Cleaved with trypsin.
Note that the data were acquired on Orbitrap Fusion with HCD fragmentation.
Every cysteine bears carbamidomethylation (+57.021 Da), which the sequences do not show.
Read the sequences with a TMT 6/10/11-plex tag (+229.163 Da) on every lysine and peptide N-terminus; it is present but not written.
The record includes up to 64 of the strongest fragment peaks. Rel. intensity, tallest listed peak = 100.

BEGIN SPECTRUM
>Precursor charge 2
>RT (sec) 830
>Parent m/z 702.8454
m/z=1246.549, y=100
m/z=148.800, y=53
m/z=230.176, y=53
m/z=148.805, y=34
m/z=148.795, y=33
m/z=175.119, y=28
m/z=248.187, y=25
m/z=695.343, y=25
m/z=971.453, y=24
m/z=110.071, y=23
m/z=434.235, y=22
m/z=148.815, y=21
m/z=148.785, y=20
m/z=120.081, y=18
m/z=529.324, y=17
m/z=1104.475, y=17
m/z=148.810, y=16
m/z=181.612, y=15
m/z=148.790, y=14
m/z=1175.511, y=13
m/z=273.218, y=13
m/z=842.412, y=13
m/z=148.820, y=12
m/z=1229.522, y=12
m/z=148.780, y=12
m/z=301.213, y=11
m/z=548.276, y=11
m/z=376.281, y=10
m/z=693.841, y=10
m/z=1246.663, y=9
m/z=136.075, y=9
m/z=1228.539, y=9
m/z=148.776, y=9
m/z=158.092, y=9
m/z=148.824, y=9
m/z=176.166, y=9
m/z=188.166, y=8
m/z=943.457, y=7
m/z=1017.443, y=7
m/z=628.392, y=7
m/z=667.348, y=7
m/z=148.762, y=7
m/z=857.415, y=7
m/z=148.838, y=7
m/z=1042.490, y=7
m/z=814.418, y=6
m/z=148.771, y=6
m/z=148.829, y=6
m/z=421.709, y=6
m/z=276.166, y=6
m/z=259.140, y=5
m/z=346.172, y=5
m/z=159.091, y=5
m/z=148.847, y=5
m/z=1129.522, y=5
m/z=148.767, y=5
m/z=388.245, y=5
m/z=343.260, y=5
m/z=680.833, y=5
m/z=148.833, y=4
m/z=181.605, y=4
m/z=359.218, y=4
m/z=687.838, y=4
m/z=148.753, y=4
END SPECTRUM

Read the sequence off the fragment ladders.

Given a precursor m/z of 702.8454 and a charge of 2+, the neutral mass equals 1403.676 Da.

Starting from water plus a proton (19.018), the y series reads from the C-terminus:
y1 175.119: +156.101 = R
y2 276.166: +101.047 = T
y4 434.235: +158.069 = a gap that fits A + S, or G + T (order open)
y 857.415: +423.180 = a gap that this step does not resolve
y 1017.443: +160.028 = C(+57.02)
y 1104.475: +87.032 = S
The gap from the last y ion to the whole peptide (MH+) is 300.21, which corresponds to A with the terminal +229.16

b ladder as read from the N-terminus, with a proton (1.007) as the base:
b1 301.213: +300.206 = A with the terminal +229.16
b2 388.245: +87.032 = S
b3 548.276: +160.031 = C(+57.02)
b4 695.343: +147.067 = F
b5 842.412: +147.069 = F
b6 971.453: +129.041 = E
b7 1042.490: +71.037 = A
b8 1129.522: +87.032 = S
Mass difference, last b ion to MH+ minus H2O: 257.15 = a gap that fits R + T (order open)

The sequence assigned to this spectrum is ASCFFEASTR, and its computed mass is 1403.671 Da.

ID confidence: 99%
Peak assignments: 175.119: y1; 276.166: y2; 434.235: y4; 857.415: y7; 1017.443: y8; 1104.475: y9; 301.213: b1; 388.245: b2; 548.276: b3; 695.343: b4; 842.412: b5; 971.453: b6; 1042.490: b7; 1129.522: b8; 158.092: y1-NH3; 259.140: y2-NH3; 346.172: y3-NH3; 667.348: a4; 814.418: a5; 943.457: a6; 693.841: precursor-H2O 2+; 120.081: imm. F